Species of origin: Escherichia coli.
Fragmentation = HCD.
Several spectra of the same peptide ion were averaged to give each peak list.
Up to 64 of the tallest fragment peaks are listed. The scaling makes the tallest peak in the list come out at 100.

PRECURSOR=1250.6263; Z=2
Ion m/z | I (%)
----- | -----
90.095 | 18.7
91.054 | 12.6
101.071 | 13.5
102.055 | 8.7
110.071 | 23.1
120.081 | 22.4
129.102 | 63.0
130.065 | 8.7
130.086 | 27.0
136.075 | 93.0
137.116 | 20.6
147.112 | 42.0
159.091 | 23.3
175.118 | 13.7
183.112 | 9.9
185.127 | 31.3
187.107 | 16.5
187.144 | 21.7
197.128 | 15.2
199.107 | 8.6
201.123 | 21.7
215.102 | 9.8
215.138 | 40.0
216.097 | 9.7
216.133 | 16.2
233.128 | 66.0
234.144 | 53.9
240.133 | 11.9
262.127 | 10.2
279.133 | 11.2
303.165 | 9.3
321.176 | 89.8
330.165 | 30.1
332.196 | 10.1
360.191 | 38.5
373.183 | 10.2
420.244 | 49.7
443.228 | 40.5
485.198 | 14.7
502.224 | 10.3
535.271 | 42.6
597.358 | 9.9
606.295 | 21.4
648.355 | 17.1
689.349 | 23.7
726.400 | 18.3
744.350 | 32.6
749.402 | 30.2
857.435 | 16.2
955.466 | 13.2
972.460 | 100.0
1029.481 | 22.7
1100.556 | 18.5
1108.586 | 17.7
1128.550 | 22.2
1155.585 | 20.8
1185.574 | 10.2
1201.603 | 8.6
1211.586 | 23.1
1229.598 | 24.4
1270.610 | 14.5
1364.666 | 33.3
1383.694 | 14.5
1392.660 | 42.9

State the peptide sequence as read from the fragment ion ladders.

The precursor's neutral mass is 2499.238 Da, given m/z 1250.6263 and charge 2+.

The y ions, taken from the C-terminus, build up from water plus a proton (19.018):
y1 147.112: +128.094 = K
y2 234.144: +87.032 = S
y3 321.176: +87.032 = S
y4 420.244: +99.068 = V
y5 535.271: +115.027 = D
y6 648.355: +113.084 = L/I
y7 749.402: +101.047 = T
y? 1108.586: +359.184 = a gap that this step does not resolve
What is left from the last y ion to MH+: 1391.66 = a gap that this step does not resolve

Beginning at a proton (1.007), read the b ions from the N-terminus:
b? 373.183: +372.176 = a mass that would fit W + W
b? 502.224: +129.041 = E
b? 744.350: +242.126 = possibly E + L/I, or K + N
b? 857.435: +113.085 = L/I
b? 972.460: +115.025 = D
b? 1029.481: +57.021 = G
b? 1128.550: +99.069 = V
b? 1229.598: +101.048 = T
b? 1392.660: +163.062 = Y

Reading, N- to C-terminus: {372.176}E{242.126}LDGVTY{359.184}TLDVSSK (unresolved stretches are given as masses). Leu and Ile weigh the same, so both are written L.

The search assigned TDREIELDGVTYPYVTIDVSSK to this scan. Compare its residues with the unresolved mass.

TDR weighs 372.176, for the gap of 372.176.
IE weighs 242.127, for the gap of 242.126.
PYV weighs 359.185, for the gap of 359.184.
Calculated mass 2499.238 Da; observed 2499.238 Da.

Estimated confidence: 0.99
Marked peaks:
102.06 imm. E
129.10 y1-H2O
130.09 y1-NH3
136.08 imm. Y
147.11 y1
183.11 int VT-H2O
187.11 int VS
187.14 int TI-CO
197.13 int TI-H2O
201.12 int VT
215.10 int DV
215.14 int TI
216.13 y2-H2O
234.14 y2
303.17 y3-H2O
321.18 y3
330.17 int TID
360.19 int PYV
373.18 b3
420.24 y4
485.20 b4-NH3
502.22 b4
535.27 y5
606.30 b11-H2O++
648.36 y6
689.35 int PYVTID
744.35 b6
749.40 y7
857.44 b7
972.46 b8
1029.48 b9
1100.56 a10
1108.59 y10
1128.55 b10
1201.60 a11
1211.59 b11-H2O
1229.60 b11
1364.67 a12
1392.66 b12